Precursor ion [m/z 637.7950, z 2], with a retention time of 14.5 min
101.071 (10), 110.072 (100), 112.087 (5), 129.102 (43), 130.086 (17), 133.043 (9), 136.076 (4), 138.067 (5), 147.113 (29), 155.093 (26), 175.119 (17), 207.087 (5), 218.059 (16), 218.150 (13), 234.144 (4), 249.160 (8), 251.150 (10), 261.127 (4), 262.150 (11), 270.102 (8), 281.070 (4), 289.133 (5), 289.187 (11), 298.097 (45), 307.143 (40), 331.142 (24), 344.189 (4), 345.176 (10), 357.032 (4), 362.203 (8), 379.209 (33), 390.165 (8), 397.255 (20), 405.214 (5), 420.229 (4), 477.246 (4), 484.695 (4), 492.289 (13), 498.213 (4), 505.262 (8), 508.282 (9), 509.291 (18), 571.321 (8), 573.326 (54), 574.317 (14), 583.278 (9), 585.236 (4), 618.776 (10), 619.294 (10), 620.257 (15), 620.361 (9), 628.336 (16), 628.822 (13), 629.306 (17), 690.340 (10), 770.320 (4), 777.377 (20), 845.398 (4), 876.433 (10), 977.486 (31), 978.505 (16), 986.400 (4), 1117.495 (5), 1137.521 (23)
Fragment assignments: 147.113 is y1 | 218.150 is y2 | 289.187 is y3 | 505.262 is y5 | 690.340 is y7 | 777.377 is y8 | 876.433 is y9 | 977.486 is y10 | 1137.521 is y11 | 298.097 is b2 | 498.213 is b4 | 770.320 is b7 | 986.400 is b9 | 129.102 is y1-H2O | 130.086 is y1-NH3 | 484.695 is b9-H2O^2+ | 270.102 is a2 | 345.176 is internal-TVSG | 101.071 is immonium Q | 110.072 is immonium H | 133.043 is immonium C(cam)
Rank 1: HC[Carbamidomethyl]TVSGQTDAAK, probability 0.99
PTMs: carbamidomethylation on C2
Chemical formula: C50H83N17O20S
Calculated mass: 1273.5721 Da
Protein: Zinc finger homeobox protein 4 (ZFHX4, Q86UP3)
Protein's organism: Homo sapiens
Observed mass: 1273.575 Da
Residues whose order the peaks leave open: G6-Q7, T8-D9

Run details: Sample species: Homo sapiens. Digestion enzyme: trypsin. Precursor fragmentation: HCD.